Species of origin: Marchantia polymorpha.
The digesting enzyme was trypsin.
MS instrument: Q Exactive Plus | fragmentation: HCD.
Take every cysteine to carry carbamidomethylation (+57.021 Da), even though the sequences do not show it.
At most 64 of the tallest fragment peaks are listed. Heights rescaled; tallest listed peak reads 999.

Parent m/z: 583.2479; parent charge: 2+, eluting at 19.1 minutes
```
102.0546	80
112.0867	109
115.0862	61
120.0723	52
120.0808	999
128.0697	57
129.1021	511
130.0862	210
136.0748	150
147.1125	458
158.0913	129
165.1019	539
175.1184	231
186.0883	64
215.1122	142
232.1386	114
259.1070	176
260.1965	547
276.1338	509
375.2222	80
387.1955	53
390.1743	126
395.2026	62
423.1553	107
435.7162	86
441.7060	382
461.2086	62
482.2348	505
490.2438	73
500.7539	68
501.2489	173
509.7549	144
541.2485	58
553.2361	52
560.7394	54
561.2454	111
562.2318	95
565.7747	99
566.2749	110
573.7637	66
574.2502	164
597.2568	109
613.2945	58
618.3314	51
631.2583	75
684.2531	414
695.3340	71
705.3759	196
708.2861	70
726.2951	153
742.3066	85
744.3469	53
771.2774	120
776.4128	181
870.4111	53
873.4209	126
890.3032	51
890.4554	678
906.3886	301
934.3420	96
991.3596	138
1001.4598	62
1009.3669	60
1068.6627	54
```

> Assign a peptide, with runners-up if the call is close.
(-17.03)-QGDREDSYGR (99%)

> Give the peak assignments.
y4 482.23; b6 684.25; y7(2+) 441.71; y1 175.12; precursor-18(2+) 574.25; y6 726.30; Y immonium 136.07; y2-17 215.11; b9 991.36; y1-17 158.09; b7 771.28; y2 232.14; y5 597.26; R-17 immonium 112.09; b4-17 423.16; b8 934.34; E immonium 102.05; y6-18 708.29; y3 395.20
Probably co-isolated: FQNASKDDLK, charge 2, m/z 583.30; its peaks: y1 147.11; y2 260.20; b2 276.13; y3 375.22; b3 390.17; b4 461.21; y4 490.24; y6 705.38; y7 776.41; y8 890.46; b8 906.39